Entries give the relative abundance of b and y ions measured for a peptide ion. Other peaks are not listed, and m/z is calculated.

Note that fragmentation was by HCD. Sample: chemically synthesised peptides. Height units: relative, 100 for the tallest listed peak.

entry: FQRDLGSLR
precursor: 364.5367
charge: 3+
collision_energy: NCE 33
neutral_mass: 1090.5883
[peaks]
175.119 : 97 (y1) / 188.121 : 2 (y3^2+) / 288.203 : 26 (y2) / 375.235 : 28 (y3) / 408.738 : 13 (y7^2+) / 432.257 : 100 (y4) / 545.341 : 46 (y5) / 547.262 : 23 (b4) /
660.367 : 47 (y6) / 717.368 : 3 (b6)

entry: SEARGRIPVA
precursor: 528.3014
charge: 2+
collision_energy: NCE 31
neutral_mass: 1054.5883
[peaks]
217.082 : 8 (b2) / 286.176 : 12 (y3) / 288.119 : 1 (b3) / 329.175 : 11 (b6^2+) / 384.746 : 4 (y7^2+) / 385.717 : 4 (b7^2+) / 399.260 : 2 (y4) / 420.264 : 100 (y8^2+) /
434.243 : 1 (b8^2+) / 444.220 : 3 (b4) / 483.778 : 7 (b9^2+) / 612.383 : 8 (y6) / 657.343 : 12 (b6) / 770.427 : 12 (b7)

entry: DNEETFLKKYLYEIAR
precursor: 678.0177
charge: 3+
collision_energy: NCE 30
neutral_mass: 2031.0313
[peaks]
175.119 : 11 (y1) / 230.077 : 66 (b2) / 246.156 : 8 (y2) / 326.177 : 6 (y5^2+) / 359.120 : 27 (b3) / 359.240 : 20 (y3) / 382.719 : 2 (y6^2+) / 464.250 : 2 (y7^2+) /
488.162 : 8 (b4) / 488.283 : 37 (y4) / 528.298 : 14 (y8^2+) / 589.210 : 5 (b5) / 592.345 : 22 (y9^2+) / 634.812 : 9 (b10^2+) / 648.887 : 16 (y10^2+) / 651.346 : 100 (y5) /
691.354 : 4 (b11^2+) / 722.422 : 26 (y11^2+) / 736.278 : 2 (b6) / 764.430 : 47 (y6) / 772.945 : 54 (y12^2+) / 837.467 : 61 (y13^2+) / 849.362 : 3 (b7) / 901.988 : 56 (y14^2+) /
927.493 : 43 (y7) / 959.009 : 2 (y15^2+) / 1055.588 : 20 (y8) / 1105.552 : 4 (b9) / 1183.683 : 6 (y9) / 1296.767 : 1 (y10)

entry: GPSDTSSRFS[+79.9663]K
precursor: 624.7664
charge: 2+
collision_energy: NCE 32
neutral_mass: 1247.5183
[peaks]
147.113 : 13 (y1) / 155.081 : 100 (b2) / 242.114 : 58 (b3) / 314.111 : 4 (y2) / 357.140 : 66 (b4) / 458.188 : 22 (b5) / 504.213 : 4 (y8^2+) / 545.220 : 4 (b6) /
596.256 : 5 (y10^2+) / 704.313 : 12 (y5) / 788.353 : 24 (b8) / 791.345 : 24 (y6) / 892.392 : 38 (y7) / 935.422 : 17 (b9) / 1007.419 : 23 (y8) / 1094.451 : 35 (y9)

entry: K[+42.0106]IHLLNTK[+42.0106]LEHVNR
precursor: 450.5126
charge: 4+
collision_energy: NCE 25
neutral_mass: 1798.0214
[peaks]
175.119 : 5 (y1) / 263.148 : 10 (y4^2+) / 267.674 : 9 (b4^2+) / 284.197 : 3 (b2) / 289.162 : 7 (y2) / 313.179 : 3 (y7^3+) / 324.216 : 11 (b5^2+) / 346.861 : 15 (y8^3+) /
381.237 : 18 (b6^2+) / 384.212 : 19 (y6^2+) / 388.230 : 14 (y3) / 421.256 : 48 (b3) / 422.570 : 6 (y10^3+) / 431.761 : 6 (b7^2+) / 460.265 : 3 (y11^3+) / 469.264 : 43 (y7^2+) /
505.951 : 22 (y12^3+) / 519.788 : 61 (y8^2+) / 525.289 : 18 (y4) / 534.340 : 58 (b4) / 543.646 : 14 (y13^3+) / 576.810 : 100 (y9^2+) / 633.352 : 18 (y10^2+) / 647.424 : 17 (b5) /
689.894 : 5 (y11^2+) / 706.406 : 2 (b11^2+) / 761.467 : 11 (b6) / 862.515 : 2 (b7) / 937.521 : 2 (y7)

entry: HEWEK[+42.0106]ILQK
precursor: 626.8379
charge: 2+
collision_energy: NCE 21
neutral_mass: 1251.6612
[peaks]
147.113 : 16 (y1) / 267.109 : 80 (b2) / 275.171 : 14 (y2) / 388.255 : 16 (y3) / 433.214 : 3 (b6^2+) / 453.188 : 8 (b3) / 489.756 : 3 (b7^2+) / 501.340 : 4 (y4) /
558.308 : 3 (y8^2+) / 582.231 : 3 (b4) / 671.445 : 11 (y5) / 752.336 : 11 (b5) / 800.488 : 19 (y6) / 865.420 : 26 (b6) / 978.504 : 26 (b7) / 986.567 : 100 (y7) /
1106.563 : 18 (b8) / 1115.609 : 40 (y8)

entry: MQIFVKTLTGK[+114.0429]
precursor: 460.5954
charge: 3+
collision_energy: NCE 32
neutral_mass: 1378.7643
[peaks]
260.106 : 100 (b2) / 261.156 : 69 (y1) / 318.177 : 25 (y2) / 373.190 : 20 (b3) / 419.225 : 19 (y3) / 430.764 : 1 (y7^2+) / 560.840 : 2 (y9^2+) / 619.327 : 4 (b5) /
633.357 : 12 (y5) / 761.452 : 16 (y6) / 848.470 : 4 (b7) / 860.520 : 18 (y7) / 961.554 : 1 (b8) / 1007.588 : 14 (y8)

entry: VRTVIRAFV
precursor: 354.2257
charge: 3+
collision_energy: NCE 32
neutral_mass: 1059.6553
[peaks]
118.086 : 17 (y1) / 179.116 : 1 (b3^2+) / 256.177 : 8 (b2) / 265.155 : 3 (y2) / 357.224 : 10 (b3) / 363.243 : 100 (b6^2+) / 398.761 : 19 (b7^2+) / 456.293 : 15 (b4) /
472.295 : 12 (b8^2+) / 481.301 : 3 (y8^2+) / 492.293 : 16 (y4) / 569.377 : 9 (b5) / 605.377 : 16 (y5) / 796.515 : 3 (b7)

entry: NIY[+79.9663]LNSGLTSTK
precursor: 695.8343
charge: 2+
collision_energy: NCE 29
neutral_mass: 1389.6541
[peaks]
147.113 : 3 (y1) / 228.134 : 28 (b2) / 248.160 : 3 (y2) / 335.193 : 8 (y3) / 436.240 : 13 (y4) / 471.164 : 25 (b3) / 549.324 : 3 (y5) / 584.248 : 7 (b4) /
606.346 : 11 (y6) / 638.813 : 18 (y11^2+) / 693.378 : 18 (y7) / 698.291 : 2 (b5) / 807.421 : 34 (y8) / 920.505 : 39 (y9) / 1163.534 : 100 (y10)

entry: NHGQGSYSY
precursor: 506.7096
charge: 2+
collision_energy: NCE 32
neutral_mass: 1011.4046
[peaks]
182.081 : 100 (y1) / 252.109 : 41 (b2) / 269.113 : 61 (y2) / 291.125 : 4 (b6^2+) / 309.131 : 12 (b3) / 416.173 : 3 (b8^2+) / 432.177 : 2 (y3) / 437.189 : 14 (b4) /
494.211 : 13 (b5) / 581.243 : 34 (b6) / 744.306 : 22 (b7) / 831.338 : 11 (b8)

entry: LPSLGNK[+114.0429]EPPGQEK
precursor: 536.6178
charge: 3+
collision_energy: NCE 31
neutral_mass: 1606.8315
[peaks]
147.113 : 3 (y1) / 211.144 : 6 (b2) / 276.155 : 1 (y2) / 279.648 : 2 (y5^2+) / 298.176 : 5 (b3) / 328.174 : 35 (y6^2+) / 404.214 : 2 (y3) / 411.260 : 2 (b4) /
412.735 : 3 (b7^2+) / 461.235 : 5 (y4) / 477.256 : 3 (b8^2+) / 513.764 : 2 (y8^2+) / 525.783 : 2 (b9^2+) / 558.288 : 28 (y5) / 582.325 : 5 (b6) / 655.341 : 100 (y6) /
655.839 : 1 (y11^2+) / 699.355 : 4 (y12^2+) / 747.881 : 17 (y13^2+) / 784.384 : 5 (y7) / 824.462 : 2 (b7) / 953.505 : 6 (b8) / 1197.586 : 1 (y10)

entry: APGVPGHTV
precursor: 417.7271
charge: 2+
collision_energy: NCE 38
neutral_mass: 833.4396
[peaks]
110.071 : 79 (imm(H)) / 118.086 : 4 (y1) / 169.097 : 28 (b2) / 219.134 : 17 (y2) / 226.119 : 47 (b3) / 255.637 : 3 (y5^2+) / 325.187 : 4 (b4) / 356.193 : 38 (y3) /
382.208 : 4 (y8^2+) / 413.214 : 13 (y4) / 510.267 : 100 (y5) / 609.336 : 5 (y6) / 666.357 : 7 (y7)

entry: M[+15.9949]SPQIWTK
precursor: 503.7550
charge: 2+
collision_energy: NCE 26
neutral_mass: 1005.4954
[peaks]
147.113 : 11 (y1) / 235.075 : 46 (b2) / 248.160 : 12 (y2) / 386.721 : 35 (y6^2+) / 434.240 : 17 (y3) / 460.186 : 3 (b4) / 547.324 : 13 (y4) / 573.270 : 3 (b5) /
675.382 : 8 (y5) / 772.435 : 100 (y6) / 859.467 : 12 (y7)

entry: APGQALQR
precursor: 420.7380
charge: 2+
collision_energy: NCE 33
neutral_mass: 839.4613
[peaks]
169.097 : 10 (b2) / 175.119 : 26 (y1) / 226.119 : 5 (b3) / 303.178 : 6 (y2) / 354.177 : 7 (b4) / 385.219 : 49 (y7^2+) / 416.262 : 10 (y3) / 487.299 : 36 (y4) /
615.357 : 19 (y5) / 672.379 : 100 (y6) / 769.432 : 9 (y7)